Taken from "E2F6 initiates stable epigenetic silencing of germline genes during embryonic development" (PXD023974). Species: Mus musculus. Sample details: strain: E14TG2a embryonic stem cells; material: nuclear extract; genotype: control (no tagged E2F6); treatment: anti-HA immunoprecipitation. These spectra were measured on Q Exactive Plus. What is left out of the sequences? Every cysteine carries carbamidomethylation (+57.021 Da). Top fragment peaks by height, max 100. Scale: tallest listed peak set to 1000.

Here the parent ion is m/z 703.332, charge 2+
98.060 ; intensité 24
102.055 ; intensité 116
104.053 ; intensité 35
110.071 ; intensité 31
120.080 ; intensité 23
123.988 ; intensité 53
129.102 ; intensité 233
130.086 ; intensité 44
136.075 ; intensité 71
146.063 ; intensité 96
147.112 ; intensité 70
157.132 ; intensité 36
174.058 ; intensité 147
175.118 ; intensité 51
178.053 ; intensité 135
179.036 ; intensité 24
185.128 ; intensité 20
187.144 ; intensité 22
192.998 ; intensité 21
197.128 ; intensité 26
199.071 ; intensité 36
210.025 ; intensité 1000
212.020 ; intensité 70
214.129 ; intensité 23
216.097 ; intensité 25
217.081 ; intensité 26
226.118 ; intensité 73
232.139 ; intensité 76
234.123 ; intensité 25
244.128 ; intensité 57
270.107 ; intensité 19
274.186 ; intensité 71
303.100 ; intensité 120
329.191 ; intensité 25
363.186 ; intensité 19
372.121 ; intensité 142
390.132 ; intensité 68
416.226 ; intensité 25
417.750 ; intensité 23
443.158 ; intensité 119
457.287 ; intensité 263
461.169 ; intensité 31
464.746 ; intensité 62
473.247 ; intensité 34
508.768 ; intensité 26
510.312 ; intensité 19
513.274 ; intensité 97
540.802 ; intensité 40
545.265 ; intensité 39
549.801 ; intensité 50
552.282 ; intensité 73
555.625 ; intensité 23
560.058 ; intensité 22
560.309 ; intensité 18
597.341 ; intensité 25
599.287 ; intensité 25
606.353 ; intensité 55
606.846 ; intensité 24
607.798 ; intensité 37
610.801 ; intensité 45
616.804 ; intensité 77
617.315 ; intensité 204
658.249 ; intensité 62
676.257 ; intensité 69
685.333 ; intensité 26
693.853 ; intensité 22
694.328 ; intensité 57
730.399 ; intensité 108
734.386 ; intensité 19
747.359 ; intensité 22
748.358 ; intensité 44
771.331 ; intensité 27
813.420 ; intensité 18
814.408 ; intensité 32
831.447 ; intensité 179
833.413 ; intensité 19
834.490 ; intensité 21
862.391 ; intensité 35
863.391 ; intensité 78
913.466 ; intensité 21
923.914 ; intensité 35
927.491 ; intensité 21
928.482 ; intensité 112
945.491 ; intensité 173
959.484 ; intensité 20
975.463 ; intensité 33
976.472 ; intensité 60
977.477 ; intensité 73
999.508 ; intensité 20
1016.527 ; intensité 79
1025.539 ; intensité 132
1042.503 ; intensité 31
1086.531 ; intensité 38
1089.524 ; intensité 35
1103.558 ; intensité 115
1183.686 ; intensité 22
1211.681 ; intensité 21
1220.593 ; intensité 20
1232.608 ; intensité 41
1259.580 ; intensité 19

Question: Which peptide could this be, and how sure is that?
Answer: [Acetyl]-MESANTLCPGRK (confidence 99%)

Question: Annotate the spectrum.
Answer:
m/z 102.055: E immonium
m/z 104.053: M immonium
m/z 129.102: y1-H2O+
m/z 130.086: y1-NH3+
m/z 146.063: a1+
m/z 147.112: y1+
m/z 174.058: b1+
m/z 199.071: ES-H2O internal
m/z 214.129: GR internal
m/z 216.097: NT internal
m/z 217.081: ES internal
m/z 303.100: b2+
m/z 372.121: b3-H2O+
m/z 390.132: b3+
m/z 416.226: y7++
m/z 443.158: b4-H2O+
m/z 457.287: y4+
m/z 461.169: b4+
m/z 473.247: y8++
m/z 508.768: y9++
m/z 552.282: y10++
m/z 607.798: y11-H2O++
m/z 616.804: y11++
m/z 617.315: y5+
m/z 658.249: b6-H2O+
m/z 676.257: b6+
m/z 694.328: precursor-H2O++
m/z 730.399: y6+
m/z 771.331: b7-H2O+
m/z 831.447: y7+
m/z 945.491: y8+
m/z 999.508: y9-NH3+
m/z 1016.527: y9+
m/z 1086.531: y10-NH3+
m/z 1103.558: y10+
m/z 1232.608: y11+

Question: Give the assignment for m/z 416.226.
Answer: That's y7++ at m/z 416.226, in other words the last 7 residues (TLCPGRK), charge 2+.

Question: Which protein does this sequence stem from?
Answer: Centromere protein O (Cenpo, Q8K015), residues 1 to 12.

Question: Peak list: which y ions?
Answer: y1, y4, y5, y6, y7, y8, y9, y10 and y11.

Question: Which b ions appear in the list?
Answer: b1, b2, b3, b4 and b6.